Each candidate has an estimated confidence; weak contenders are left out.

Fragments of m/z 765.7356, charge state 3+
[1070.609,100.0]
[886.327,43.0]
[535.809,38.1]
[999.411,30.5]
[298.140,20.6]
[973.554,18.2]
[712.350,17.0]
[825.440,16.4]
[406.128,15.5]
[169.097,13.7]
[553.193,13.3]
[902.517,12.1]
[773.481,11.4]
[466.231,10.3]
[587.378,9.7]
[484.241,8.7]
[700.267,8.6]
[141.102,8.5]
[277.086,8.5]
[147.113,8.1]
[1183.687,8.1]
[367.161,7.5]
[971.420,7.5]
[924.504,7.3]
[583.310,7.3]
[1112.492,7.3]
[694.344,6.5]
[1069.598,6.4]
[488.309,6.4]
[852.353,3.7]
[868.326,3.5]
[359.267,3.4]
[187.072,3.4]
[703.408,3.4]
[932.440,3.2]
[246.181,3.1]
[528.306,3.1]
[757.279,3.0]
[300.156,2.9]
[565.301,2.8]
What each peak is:
141.102,PA-CO internal
147.113,y1
169.097,PA internal
187.072,GE internal
246.181,y2
277.086,b2
298.140,PAE internal
300.156,GEI internal
359.267,y3
406.128,b3
484.241,PAESV internal
488.309,y4
535.809,y10²⁺
553.193,b4
583.310,PAESVV internal
587.378,y5
700.267,b5
757.279,b6
773.481,y7
868.326,b7-H2O
886.327,b7
902.517,y8
971.420,a8
973.554,y9
999.411,b8
1070.609,y10
1112.492,b9
1183.687,y11
Suggested sequence: M(ox)EEFFGEILIPAESVVELVK 99%
Modifications: oxidation on M1 | Formula: C106H167N21O33S | Monoisotopic mass: 2294.1756 Da | Error: +4.1 ppm | Neutral mass: 2294.185 Da

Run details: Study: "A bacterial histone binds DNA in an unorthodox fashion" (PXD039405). Conditions of this sample: organism: Bdellovibrio bacteriovorus; material: cells; extract: whole cell extract; method: Q Exactive, HCD, 120 min gradient. Enzymatic digestion was performed using trypsin. MS2 fragmentation method: HCD.